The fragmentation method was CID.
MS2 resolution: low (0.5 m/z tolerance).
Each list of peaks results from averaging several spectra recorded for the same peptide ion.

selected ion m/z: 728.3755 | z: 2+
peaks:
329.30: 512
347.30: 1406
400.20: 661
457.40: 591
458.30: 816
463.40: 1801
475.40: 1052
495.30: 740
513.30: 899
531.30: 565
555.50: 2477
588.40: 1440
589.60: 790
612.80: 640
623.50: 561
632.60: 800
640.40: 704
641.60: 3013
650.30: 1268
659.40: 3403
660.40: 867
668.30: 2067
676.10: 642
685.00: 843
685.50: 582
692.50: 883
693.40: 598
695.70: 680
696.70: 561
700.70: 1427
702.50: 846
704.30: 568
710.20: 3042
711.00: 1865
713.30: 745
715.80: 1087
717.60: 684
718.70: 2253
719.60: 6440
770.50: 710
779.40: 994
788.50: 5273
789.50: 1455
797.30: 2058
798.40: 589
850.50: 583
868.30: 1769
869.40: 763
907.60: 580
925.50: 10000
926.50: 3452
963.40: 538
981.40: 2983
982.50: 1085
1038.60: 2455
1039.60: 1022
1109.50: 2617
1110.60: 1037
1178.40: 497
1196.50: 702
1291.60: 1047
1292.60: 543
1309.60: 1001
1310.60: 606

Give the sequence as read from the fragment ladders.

A precursor at m/z 728.3755 with charge 2+ means a neutral mass of 1454.736 Da.

y ions read from the C-terminal end; the starting point is water plus a proton (19.018):
y? 347.30: +328.28 = an unassigned stretch
y? 475.40: +128.10 = K/Q
y? 588.40: +113.00 = L/I
y? 659.40: +71.00 = A
y? 788.50: +129.10 = E
y? 925.50: +137.00 = H
y? 1038.60: +113.10 = L/I
Gap between the last y ion and the whole peptide (MH+): 417.14 = an unassigned stretch

Series: b; read from: N-terminus; start: a proton (1.007):
b? 531.30: +530.29 = an unassigned stretch
b? 668.30: +137.00 = H
b? 797.30: +129.00 = E
b? 868.30: +71.00 = A
b? 981.40: +113.10 = L/I
b? 1109.50: +128.10 = K/Q
b? 1196.50: +87.00 = S
b? 1309.60: +113.10 = L/I
Remaining mass between the last b ion and MH+ - H2O: 128.13 = K/Q

Reading, N- to C-terminus: {417.14}LHEAL(K/Q)SL(K/Q) (unresolved stretches are given as masses). L = Leu or Ile.

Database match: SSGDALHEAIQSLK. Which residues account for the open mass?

SSGDA accounts for the 417.14 gap (calc. 417.150).
The whole peptide comes to 1454.737 Da, against 1454.736 measured.

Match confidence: high
Fragment assignments: 347.30 [y3 +SLK], 475.40 [y4 +Q], 588.40 [y5 +I], 659.40 [y6 +A], 788.50 [y7 +E], 925.50 [y8 +H], 463.40 [y8^2], 1038.60 [y9 +L], 612.80 [y11^2 +DA], 641.60 [y12^2 +G], 685.00 [y13^2 +S], 531.30 [b6], 668.30 [b7 +H], 797.30 [b8 +E], 868.30 [b9 +A], 981.40 [b10 +I], 1109.50 [b11 +Q], 1196.50 [b12 +S], 1309.60 [b13 +L], 457.40 [y4-18], 458.30 [y4-17], 770.50 [y7-18], 907.60 [y8-18], 400.20 [b5-18], 513.30 [b6-18], 650.30 [b7-18], 779.40 [b8-18], 850.50 [b9-18], 963.40 [b10-18], 1291.60 [b13-18], 640.40 [a7], 555.50 [y10^2 or b11^2], 719.60 [precursor-18^2], 660.40 [y6 iso1], 789.50 [y7 iso1], 798.40 [b8 iso1], 869.40 [b9 iso1], 926.50 [y8 iso1], 982.50 [b10 iso1], 1039.60 [y9 iso1], 1110.60 [b11 iso1], 1310.60 [b13 iso1]